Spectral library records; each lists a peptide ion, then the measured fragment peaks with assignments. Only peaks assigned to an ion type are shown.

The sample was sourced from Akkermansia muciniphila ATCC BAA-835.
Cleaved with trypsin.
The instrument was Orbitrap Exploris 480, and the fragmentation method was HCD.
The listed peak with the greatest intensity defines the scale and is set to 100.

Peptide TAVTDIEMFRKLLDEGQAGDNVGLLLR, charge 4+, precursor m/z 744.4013
  101.071(5) [imm Q]
  145.097(39) [a(2)]
  173.092(40) [b(2)]
  175.119(7) [y(1)]
  201.124(4) [int. VT]
  272.160(7) [b(3)]
  288.204(4) [y(2)]
  401.289(12) [y(3)]
  488.236(3) [b(5)]
  514.372(8) [y(4)]
  571.393(100) [y(5)]
  670.462(12) [y(6)]
  784.510(9) [y(7)]
  899.533(6) [y(8)]
  901.803(8) [y(24)+++]
  934.834(12) [y(25)+++]
  939.528(4) [y(9)-NH3]
  956.555(15) [y(9)]
  958.530(3) [y(26)+++]
  974.494(3) [b(17)++]
  1010.000(7) [b(18)++]
  1027.587(10) [y(10)]
  1096.048(11) [b(20)++]
  1144.551(5) [b(21)-NH3++]
  1153.066(17) [b(21)++]
ID confidence: firm